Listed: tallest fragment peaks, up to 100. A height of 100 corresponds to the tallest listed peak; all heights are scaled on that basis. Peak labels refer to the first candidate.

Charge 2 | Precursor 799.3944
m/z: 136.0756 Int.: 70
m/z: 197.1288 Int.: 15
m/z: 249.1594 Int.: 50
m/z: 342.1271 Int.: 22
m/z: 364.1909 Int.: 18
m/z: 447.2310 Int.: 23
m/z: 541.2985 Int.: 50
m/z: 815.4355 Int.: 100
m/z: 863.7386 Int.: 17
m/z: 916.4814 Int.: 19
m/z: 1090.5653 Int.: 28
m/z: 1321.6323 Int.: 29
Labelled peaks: y5 (447.2310) | y9 (815.4355) | y10 (916.4814) | y15 (1321.6323) | b3 (364.1909) | a2 (249.1594) | Imm-Y (136.0756)
Proposed sequence: LYSSGSSTPTGLAGGSR, 90%
Elemental formula: C66H108N20O26 | Precursor error: -0.1 ppm | Matched intensity: 70% | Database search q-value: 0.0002 | Protein match: Signal-induced proliferation-associated 1-like protein 3 (SIPA1L3, O60292) | Neutral mass: 1596.774 Da | Order not fixed by the main ion series: L1-Y2, S4-S7, P9-L12, A13-R17

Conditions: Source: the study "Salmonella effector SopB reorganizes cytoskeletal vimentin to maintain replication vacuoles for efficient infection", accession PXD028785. This one is from Homo sapiens. The sample: material: cell lysate; extract: anti-vimentin immunoprecipitation. Proteolysis: trypsin. Spectra were recorded on Q Exactive HF using HCD fragmentation.